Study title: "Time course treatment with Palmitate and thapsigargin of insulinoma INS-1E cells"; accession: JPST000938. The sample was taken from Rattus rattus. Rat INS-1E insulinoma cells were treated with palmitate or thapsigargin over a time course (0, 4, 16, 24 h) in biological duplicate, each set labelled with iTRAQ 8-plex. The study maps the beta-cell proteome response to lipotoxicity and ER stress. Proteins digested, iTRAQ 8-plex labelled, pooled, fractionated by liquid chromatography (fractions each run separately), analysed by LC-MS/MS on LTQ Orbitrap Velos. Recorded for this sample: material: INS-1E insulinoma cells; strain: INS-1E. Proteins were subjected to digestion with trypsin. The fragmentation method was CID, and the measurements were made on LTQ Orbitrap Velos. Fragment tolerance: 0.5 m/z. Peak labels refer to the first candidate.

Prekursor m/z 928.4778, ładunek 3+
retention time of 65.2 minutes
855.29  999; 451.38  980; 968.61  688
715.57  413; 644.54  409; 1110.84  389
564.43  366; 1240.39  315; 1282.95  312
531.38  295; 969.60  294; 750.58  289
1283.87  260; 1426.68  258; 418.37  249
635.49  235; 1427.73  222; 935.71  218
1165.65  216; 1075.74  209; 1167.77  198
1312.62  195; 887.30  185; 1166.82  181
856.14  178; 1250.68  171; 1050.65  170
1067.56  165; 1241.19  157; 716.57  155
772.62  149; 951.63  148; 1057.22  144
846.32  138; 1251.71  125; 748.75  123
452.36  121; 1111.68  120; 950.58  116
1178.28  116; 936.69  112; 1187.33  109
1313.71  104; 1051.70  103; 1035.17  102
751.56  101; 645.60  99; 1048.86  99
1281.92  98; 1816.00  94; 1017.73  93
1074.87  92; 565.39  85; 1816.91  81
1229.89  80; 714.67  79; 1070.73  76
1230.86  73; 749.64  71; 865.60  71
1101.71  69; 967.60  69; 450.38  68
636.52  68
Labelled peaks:
451.38: y1+ +K[iTRAQ8plex]
1035.17: y14++
1070.73: y15++ +A
418.37: b1+ +[iTRAQ8plex]-L
531.38: b2+ +L
644.54: b3+ +L
715.57: b4+ +A
772.62: b5+ +G
935.71: b6+ +Y
1050.65: b7+ +D
1165.65: b8+ +D
1312.62: b9+ +F
1426.68: b10+ +N
452.36: y1+ M+1
645.60: b3+ M+1
716.57: b4+ M+1
936.69: b6+ M+1
1051.70: b7+ M+1
1166.82: b8+ M+1
1313.71: b9+ M+1
1427.73: b10+ M+1
Top candidate: [iTRAQ8plex]-LLLAGYDDFNC[Carbamidomethyl]NIWDAM[Oxidation]K[iTRAQ8plex] (prob. 0.50) / [iTRAQ8plex]-LLLAGYDDFNC[Carbamidomethyl]NIW[Oxidation]DAMK[iTRAQ8plex] (prob. 0.35)
The peaks do not settle the modification site.
Neutral mass: 2782.412 Da